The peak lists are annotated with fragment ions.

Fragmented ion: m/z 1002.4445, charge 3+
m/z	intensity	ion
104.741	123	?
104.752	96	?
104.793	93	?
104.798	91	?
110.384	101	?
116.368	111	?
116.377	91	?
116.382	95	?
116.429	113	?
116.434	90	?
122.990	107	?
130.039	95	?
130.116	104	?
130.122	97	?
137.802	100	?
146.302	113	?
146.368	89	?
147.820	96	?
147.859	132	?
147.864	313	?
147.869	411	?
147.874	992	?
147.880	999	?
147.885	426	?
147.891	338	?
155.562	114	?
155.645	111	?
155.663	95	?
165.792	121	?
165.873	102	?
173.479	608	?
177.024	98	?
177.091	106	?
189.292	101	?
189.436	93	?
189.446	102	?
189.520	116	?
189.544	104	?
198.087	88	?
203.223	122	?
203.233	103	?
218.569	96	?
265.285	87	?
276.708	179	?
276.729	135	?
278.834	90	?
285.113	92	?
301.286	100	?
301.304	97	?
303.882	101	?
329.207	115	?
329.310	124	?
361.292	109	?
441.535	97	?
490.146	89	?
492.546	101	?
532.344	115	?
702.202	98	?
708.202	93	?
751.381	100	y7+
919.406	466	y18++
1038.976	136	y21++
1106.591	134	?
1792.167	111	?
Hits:
1. MPEASPTAGSPAAPAQGDDSDTAEHTPSGPR, toss-up, 60%

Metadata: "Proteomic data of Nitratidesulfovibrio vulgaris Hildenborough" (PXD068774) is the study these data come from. The sample originates from Nitratidesulfovibrio vulgaris str. Hildenborough. Conditions of this sample: strain: Hildenborough DSM 644; material: whole cell pellet; treatment: no sulfamethoxazole; dose: 0 µM; medium: hydrogen, acetate, sulfate; time: day 31, late stationary phase; extract: tryptic digest of crude extract. The proteins were cleaved with trypsin. Tandem mass spectra were obtained on Orbitrap Fusion by means of HCD fragmentation.